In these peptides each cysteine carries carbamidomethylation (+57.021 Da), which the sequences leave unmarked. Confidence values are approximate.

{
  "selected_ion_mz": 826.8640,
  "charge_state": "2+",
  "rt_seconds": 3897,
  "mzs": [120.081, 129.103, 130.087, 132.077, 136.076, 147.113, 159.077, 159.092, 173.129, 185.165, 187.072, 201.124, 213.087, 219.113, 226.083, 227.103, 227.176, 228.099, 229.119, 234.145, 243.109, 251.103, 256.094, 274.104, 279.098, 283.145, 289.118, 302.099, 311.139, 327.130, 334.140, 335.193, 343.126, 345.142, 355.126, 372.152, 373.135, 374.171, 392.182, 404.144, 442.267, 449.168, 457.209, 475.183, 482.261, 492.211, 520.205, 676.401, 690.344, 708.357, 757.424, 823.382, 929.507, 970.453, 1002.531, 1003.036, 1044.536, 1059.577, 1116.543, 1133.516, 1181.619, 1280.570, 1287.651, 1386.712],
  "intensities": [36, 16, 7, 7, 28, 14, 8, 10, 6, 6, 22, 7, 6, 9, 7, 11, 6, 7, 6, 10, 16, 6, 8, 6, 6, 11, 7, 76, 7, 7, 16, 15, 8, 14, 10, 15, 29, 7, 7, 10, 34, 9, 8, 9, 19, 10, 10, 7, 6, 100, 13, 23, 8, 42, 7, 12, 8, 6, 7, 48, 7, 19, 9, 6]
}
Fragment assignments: 147.113 y1 +K, 234.145 y2 +S, 335.193 y3 +T, 482.261 y4 +F, 708.357 y6 +PE, 823.382 y7 +D, 970.453 y8 +F, 1133.516 y9 +Y, 187.072 b2 +AD, 302.099 b3 +D, 373.135 b4 +A, 520.205 b5 +F, 129.103 y1-H2O, 130.087 y1-NH3, 690.344 y6-H2O, 355.126 b4-H2O, 159.077 a2, 274.104 a3, 345.142 a4, 492.211 a5, 213.087 internal DP, 219.113 internal AF, 227.103 internal PE, 283.145 internal FY-CO, 311.139 internal FY, 334.140 internal DAF, 374.171 internal PEF, 449.168 internal DDAF, 120.081 immonium F, 136.076 immonium Y
Best candidate: ADDAFYFDPEFTSK (confident, 99%)
Mods: none
Intensity explained: 67%
Bonds covered: 11 of 13
Order taken from the database: A1-D2, P9-E10

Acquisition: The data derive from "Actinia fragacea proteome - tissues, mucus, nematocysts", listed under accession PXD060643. This one is from Actinia fragacea. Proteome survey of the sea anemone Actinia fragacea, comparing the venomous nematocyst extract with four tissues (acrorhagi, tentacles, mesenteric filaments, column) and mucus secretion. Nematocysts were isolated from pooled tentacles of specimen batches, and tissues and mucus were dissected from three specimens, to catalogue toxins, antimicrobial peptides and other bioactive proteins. Sample details: extract: SDT buffer protein extract, trypsin digest. Protein digestion was performed with trypsin. The instrument in this experiment was Q Exactive HF; ions were fragmented by HCD.